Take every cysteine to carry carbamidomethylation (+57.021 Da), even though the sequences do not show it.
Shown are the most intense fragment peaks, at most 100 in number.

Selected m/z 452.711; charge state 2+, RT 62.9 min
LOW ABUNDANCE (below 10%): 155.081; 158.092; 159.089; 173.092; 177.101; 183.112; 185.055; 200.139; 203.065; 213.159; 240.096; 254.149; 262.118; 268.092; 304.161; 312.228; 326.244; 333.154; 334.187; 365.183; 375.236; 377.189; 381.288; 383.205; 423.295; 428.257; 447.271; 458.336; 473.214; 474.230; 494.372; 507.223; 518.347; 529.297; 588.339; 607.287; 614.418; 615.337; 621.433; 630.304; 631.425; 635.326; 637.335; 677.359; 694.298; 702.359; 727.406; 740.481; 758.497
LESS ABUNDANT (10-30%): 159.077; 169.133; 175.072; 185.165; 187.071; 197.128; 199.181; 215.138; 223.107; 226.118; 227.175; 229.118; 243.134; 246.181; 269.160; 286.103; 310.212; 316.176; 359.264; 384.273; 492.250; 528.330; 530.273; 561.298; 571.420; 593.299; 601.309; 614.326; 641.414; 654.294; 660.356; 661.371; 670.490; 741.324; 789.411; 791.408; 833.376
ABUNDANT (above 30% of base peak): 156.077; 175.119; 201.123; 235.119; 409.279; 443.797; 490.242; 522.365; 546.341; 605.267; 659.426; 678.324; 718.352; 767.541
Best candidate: ADIDWER
Reliability: 0.99
Next best: none in contention
Mods: none | Calculated mass: 903.4086 Da | Share of listed intensity explained: 22% | Bonds covered: 6 of 6 | Protein match: Homoserine dehydrogenase (thrA, O67677) | Location: 43-49 | Taxon: Aquifex aeolicus | Specificity: one end was not made by the enzyme | Residues whose order the peaks leave open: none
Ions assigned: 175.12 y1 | 304.16 y2 | 490.24 y3 | 605.27 y4 | 718.35 y5 | 833.38 y6 | 187.07 b2 | 158.09 y1-NH3 | 473.21 y3-NH3 | 159.08 a2 | 159.09 imm. W

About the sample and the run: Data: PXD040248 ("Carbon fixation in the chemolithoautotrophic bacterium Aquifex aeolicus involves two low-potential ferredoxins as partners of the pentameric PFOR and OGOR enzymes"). The sample originates from Aquifex aeolicus. Conditions of this sample: strain: VF5; material: cells; medium: SME mineral medium with thiosulfate under H2/CO2; time: late exponential phase; extract: total protein extract (5% SDS), S-Trap digestion. The digest was prepared with trypsin. The instrument was Q Exactive, and the fragmentation method was HCD.